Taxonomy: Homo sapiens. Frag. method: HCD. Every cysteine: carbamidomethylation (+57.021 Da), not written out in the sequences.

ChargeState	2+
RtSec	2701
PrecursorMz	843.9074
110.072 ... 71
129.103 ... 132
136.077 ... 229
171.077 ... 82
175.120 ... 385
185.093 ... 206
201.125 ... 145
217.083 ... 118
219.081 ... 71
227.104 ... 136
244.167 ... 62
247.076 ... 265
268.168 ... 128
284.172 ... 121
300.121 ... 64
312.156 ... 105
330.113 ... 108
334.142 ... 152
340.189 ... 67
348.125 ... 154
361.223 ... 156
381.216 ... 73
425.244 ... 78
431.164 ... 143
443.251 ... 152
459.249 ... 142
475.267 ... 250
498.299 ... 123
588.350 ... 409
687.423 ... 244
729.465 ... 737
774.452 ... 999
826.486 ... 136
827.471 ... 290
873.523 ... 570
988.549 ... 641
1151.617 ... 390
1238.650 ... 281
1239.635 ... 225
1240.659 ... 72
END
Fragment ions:
| m/z | ion |
|---|---|
| 136.077 | imm(Y) |
| 175.120 | y1 |
| 217.083 | int DT |
| 219.081 | a2 |
| 247.076 | b2 |
| 330.113 | b3-H2O |
| 348.125 | b3 |
| 361.223 | y3 |
| 431.164 | b4-H2O |
| 475.267 | y4 |
| 588.350 | y5 |
| 687.423 | y6 |
| 774.452 | y7 |
| 873.523 | y8 |
| 988.549 | y9 |
| 1151.617 | y10 |
| 1238.650 | y11 |
ID: MDTTSYDVSVLNSVR, probability 0.99
PTMs: none
Molecular formula: C70H115N19O27S
Cleavages seen: 12 of 14
Organism: Homo sapiens
Observed mass: 1685.800 Da
Order taken from the database: M1-D2, S13-V14